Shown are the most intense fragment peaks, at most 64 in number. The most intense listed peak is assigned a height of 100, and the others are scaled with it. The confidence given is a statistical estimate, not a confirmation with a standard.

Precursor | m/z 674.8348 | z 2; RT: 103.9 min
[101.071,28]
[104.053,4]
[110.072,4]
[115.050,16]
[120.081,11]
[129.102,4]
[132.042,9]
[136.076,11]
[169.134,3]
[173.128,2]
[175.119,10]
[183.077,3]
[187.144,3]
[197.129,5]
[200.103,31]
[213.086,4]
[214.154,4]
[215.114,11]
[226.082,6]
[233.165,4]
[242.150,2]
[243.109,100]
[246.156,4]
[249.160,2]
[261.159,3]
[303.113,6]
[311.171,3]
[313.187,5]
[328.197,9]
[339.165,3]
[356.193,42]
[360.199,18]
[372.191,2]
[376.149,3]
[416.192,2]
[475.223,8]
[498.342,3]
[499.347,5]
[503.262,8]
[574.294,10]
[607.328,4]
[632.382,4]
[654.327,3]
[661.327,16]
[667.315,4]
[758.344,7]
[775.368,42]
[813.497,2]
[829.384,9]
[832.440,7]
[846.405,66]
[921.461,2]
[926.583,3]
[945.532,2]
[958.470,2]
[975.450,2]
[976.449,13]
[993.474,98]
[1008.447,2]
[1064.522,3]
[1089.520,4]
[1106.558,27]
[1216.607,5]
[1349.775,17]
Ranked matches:
* [Carbamyl]-AQIFANSVDNAR | 0.85
Elemental formula: C56H89N19O20; Monoisotopic mass: 1347.6531 Da; Bond coverage: 11 of 11; Source protein: Keratin, type I cytoskeletal 18 (Krt18, Q5BJY9)
Explained peaks: 101.07 imm. Q, 115.05 b(1), 120.08 imm. F, 175.12 y(1), 214.15 int. QI-28, 215.11 a(2), 226.08 b(2)-17, 233.17 int. IF-28, 242.15 int. QI, 243.11 b(2), 246.16 y(2), 261.16 int. IF, 328.20 a(3), 339.17 b(3)-17, 356.19 b(3), 360.20 y(3), 475.22 y(4), 503.26 b(4), 574.29 b(5), 661.33 y(6), 758.34 b(7)-17, 775.37 b(7), 829.38 y(8)-17, 846.41 y(8), 976.45 y(9)-17, 993.47 y(9), 1106.56 y(10), 1216.61 y(11)-18

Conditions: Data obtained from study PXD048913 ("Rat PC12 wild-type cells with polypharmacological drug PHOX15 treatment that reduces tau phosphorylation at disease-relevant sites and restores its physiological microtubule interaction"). Organism: Rattus norvegicus. Enzyme used for proteolysis: trypsin. Instrument | Q Exactive.